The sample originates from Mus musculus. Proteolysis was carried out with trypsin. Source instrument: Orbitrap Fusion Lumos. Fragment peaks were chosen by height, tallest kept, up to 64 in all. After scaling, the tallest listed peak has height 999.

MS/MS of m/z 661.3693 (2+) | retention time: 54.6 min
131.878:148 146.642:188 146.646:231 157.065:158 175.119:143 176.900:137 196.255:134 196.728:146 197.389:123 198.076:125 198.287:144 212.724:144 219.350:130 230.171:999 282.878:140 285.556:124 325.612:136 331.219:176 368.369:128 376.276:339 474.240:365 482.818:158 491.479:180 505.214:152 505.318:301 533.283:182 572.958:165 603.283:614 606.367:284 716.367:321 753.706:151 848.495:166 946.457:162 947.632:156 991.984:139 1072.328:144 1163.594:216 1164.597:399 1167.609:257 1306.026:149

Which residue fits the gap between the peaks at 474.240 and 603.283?
Difference 129.043, in line with glutamate (E) (residue mass 129.043).

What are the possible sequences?
1. [+229.1629]-EDEITEK[+229.1629], 95%

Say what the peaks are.
376.28: y1 | 505.32: y2 | 606.37: y3 | 848.50: y5 | 474.24: b2 | 603.28: b3 | 716.37: b4 | 946.46: b6 | 331.22: a1 | 230.17: tag ion

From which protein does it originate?
Nucleolar protein 58 (Nop58, Q6DFW4), residues 451 to 457; the same sequence is also encoded elsewhere (other genes: 1).

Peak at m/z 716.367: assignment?
The ion at m/z 716.367 is b4, corresponding to the first 4 residues (EDEI), charge 1+.

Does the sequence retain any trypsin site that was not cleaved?
Zero.

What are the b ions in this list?
b2, b3, b4 and b6.